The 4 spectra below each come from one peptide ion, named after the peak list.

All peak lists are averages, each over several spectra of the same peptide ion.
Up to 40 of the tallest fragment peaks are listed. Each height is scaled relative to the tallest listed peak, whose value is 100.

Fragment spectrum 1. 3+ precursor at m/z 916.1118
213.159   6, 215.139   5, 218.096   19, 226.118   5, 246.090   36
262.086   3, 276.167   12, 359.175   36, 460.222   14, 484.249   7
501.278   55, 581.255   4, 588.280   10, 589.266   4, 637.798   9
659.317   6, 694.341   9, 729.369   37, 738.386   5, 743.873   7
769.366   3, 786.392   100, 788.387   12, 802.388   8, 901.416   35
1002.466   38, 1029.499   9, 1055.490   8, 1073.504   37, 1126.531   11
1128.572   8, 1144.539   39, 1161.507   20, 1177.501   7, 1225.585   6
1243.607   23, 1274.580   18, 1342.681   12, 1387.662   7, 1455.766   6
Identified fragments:
y2 +TR 276.167
y4 +PQ 501.278
y6 +PM 729.369
y7 +G 786.392
y8 +D 901.416
y9 +T 1002.466
y10 +A 1073.504
y11 +A 1144.539
y12 +V 1243.607
y13 +V 1342.681
y14 +L 1455.766
b2 +NM 246.090
b3 +I 359.175
b4 +T 460.222
b6 +GA 588.280
b7 +A 659.317
y4-NH3 484.249
y7-NH3 769.366
y10-H2O 1055.490
y11-H2O 1126.531
a2 218.096
internal LV 213.159
internal IT 215.139
internal PQ 226.118
Putative IDs:
1. NMITGAAQ[+0.9840]M[+15.9949]DGAILVVAATDGPMPQTR (prob. 0.99)
Modifications: deamidation on Q8 and oxidation on M9 | Chemical formula: C114H192N32O40S3 | Matched intensity: 81% | Residues the ladder does not order: N1-M2, G5-A6, Q8-I13, P22-M23, P24-Q25, T26-R27

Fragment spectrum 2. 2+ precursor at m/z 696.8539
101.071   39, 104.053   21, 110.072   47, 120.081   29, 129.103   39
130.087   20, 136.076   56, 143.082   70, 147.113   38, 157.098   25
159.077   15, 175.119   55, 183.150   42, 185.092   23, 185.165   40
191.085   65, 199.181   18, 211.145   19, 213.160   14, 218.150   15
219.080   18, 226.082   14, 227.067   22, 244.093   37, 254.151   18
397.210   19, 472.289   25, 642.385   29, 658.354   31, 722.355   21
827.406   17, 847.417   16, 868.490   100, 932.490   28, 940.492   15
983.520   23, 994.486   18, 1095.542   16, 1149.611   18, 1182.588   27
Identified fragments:
y1 +R 175.119
y8 994.486
y9 +T 1095.542
b2 +SP 185.092
b8 847.417
a2 157.098
immonium F 120.081
Putative IDs:
1. SPLTFATEEEIR (prob. 0.90)
Modifications: none | Chemical formula: C61H97N15O22 | Matched intensity: 15% | From protein: Proline--tRNA ligase (proS, P16659) | Residues the ladder does not order: S1-P2, F5-E8, E9-I11

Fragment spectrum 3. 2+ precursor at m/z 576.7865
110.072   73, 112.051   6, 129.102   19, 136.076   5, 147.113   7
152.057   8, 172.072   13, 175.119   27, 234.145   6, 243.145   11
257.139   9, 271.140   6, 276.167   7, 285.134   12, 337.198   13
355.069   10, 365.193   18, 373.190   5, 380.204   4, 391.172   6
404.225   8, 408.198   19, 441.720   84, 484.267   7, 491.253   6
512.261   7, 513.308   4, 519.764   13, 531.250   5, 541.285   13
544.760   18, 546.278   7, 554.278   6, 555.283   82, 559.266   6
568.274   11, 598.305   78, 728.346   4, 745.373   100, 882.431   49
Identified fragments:
y1 +R 175.119
y2 +T 276.167
y3 +Q 404.225
y4 +H 541.285
y5 +G 598.305
y6 +F 745.373
y6++ 373.190
y7 +H 882.431
y7++ 441.720
y8++ +V 491.253
y9++ +G 519.764
b2 +[+43.0058]-AG 172.072
b3 +V 271.140
b4 +H 408.198
y6-NH3 728.346
a3 243.145
a4 380.204
parent-NH3++ 568.274
internal HF-CO 257.139
internal HF 285.134
immonium H 110.072
Putative IDs:
1. [+43.0058]-AGVHFGHQTR (prob. 0.99)
Modifications: carbamylation on the N-terminus | Chemical formula: C49H73N19O14 | Matched intensity: 70% | From protein: Small ribosomal subunit protein uS2 (rpsB, P0A7V0) | Residues the ladder does not order: none

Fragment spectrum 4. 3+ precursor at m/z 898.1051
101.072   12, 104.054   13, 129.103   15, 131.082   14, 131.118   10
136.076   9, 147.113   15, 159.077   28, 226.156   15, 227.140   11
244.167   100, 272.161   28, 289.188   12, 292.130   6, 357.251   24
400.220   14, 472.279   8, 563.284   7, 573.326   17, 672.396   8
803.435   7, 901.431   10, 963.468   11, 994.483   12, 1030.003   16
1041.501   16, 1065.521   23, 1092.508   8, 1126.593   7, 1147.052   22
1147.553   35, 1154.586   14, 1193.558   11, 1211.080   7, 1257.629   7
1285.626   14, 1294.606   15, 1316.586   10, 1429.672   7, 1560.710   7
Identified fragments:
y1 +K 147.113
y2 +P 244.167
y3 +L 357.251
y4 +D 472.279
y5 +T 573.326
y6 +V 672.396
y7 +M 803.435
y8 +C[+57.0215] 963.468
y11 +TTE[+21.9819] 1316.586
y12 +I 1429.672
y13 +M 1560.710
y16++ +AGL 901.431
y18++ +SV 994.483
y19++ +A 1030.003
y20++ +A 1065.521
y21++ +Y 1147.052
y22++ +Q 1211.080
b2 +SA 159.077
b3 +L 272.161
b4 +Q 400.220
b5 +Y 563.284
y1-H2O 129.103
y2-H2O 226.156
y2-NH3 227.140
a2 131.082
internal QY 292.130
immonium Q 101.072
immonium M 104.054
immonium Y 136.076
y21++ iso1 1147.553
Putative IDs:
1. SALQYAASVAGLMITTEC[+57.0215]MVTDLPK, carrying a sodium ion in place of a proton (+21.982 Da) at an undetermined site (prob. 0.99)
From protein: Chaperonin GroEL (groEL, P0A6F5)

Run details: In terms of species, the sample is from Escherichia coli. Spectra were acquired by HCD fragmentation.